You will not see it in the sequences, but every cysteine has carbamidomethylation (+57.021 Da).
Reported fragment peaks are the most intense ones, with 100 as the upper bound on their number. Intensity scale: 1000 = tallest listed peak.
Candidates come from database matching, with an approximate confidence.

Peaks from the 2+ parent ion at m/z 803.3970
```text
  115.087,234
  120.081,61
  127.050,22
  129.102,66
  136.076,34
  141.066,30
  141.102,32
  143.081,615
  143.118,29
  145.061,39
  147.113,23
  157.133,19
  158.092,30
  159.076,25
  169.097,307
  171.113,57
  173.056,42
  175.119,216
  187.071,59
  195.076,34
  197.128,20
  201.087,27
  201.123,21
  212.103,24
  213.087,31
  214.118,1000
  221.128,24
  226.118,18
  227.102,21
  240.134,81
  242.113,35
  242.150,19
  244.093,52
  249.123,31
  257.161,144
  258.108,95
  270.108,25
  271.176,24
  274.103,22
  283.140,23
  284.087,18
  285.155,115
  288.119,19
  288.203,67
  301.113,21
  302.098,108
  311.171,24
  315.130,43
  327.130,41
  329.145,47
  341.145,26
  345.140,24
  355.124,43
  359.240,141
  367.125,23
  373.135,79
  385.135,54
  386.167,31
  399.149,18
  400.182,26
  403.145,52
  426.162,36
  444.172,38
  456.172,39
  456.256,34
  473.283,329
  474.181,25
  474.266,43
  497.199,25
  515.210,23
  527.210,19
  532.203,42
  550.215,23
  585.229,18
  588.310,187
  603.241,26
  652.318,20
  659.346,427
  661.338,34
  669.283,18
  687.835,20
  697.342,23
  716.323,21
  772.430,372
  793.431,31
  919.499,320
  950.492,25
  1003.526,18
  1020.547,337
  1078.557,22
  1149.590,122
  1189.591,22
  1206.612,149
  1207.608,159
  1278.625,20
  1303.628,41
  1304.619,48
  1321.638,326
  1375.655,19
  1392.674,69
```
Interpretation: AAAADGETFLADNALR [high]
Mods: none | Molecular formula: C68H108N20O25 | Calculated monoisotopic mass: 1604.7794 Da | Error: -0.0 ppm | Matched intensity: 78% | Bond coverage: 14 of 15 | From protein: Peptidyl-prolyl cis-trans isomerase (fklB, B6ELM8) | Species: Aliivibrio salmonicida | Neutral mass: 1604.779 Da | Stretches of unproven order: none
Fragment ions:
- 214.118: b3+
- 143.081: b2+
- 659.346: y6+
- 772.430: y7+
- 1020.547: y9+
- 473.283: y4+
- 1321.638: y12+
- 919.499: y8+
- 115.087: a2+
- 175.119: y1+
- 588.310: y5+
- 1207.608: y11+ isotope
- 1206.612: y11+
- 257.161: a4+
- 359.240: y3+
- 1149.590: y10+
- 285.155: b4+
- 302.098: int DGE
- 258.108: int AAD
- 373.135: int ADGE
- 1392.674: y13+
- 288.203: y2+
- 120.081: imm. F
- 187.071: int AD
- 244.093: int ADG
- 403.145: int DGET
- 1304.619: y12-NH3+
- 329.145: int AAAD
- 315.130: int AADG
- 173.056: int DG
- 1303.628: y12-H2O+
- 145.061: int DG-CO
- 456.256: y4-NH3+
- 249.123: int TF
- 158.092: y1-NH3+
- 400.182: b5+
- 270.108: int GET-H2O
- 159.076: int AD-CO
- 221.128: int TF-CO
- 271.176: y2-NH3+
- 1189.591: y11-NH3+
- 301.113: int ADN
- 687.835: y13-H2O++
- 652.318: y12-H2O++
- 288.119: int GET
- 1375.655: y13-NH3+
- 1003.526: y9-NH3+
- 284.087: int DGE-H2O
- 669.283: b8-H2O+

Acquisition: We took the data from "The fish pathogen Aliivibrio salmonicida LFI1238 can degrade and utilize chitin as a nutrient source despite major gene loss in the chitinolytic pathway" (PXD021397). In terms of species, the sample is from Aliivibrio salmonicida LFI1238. Recorded for this sample: strain: LFI1238; medium: minimal medium with 1% beta-chitin as sole carbon source; time: mid-exponential phase. The digestion used trypsin. MS instrument: Q Exactive | fragmentation: HCD.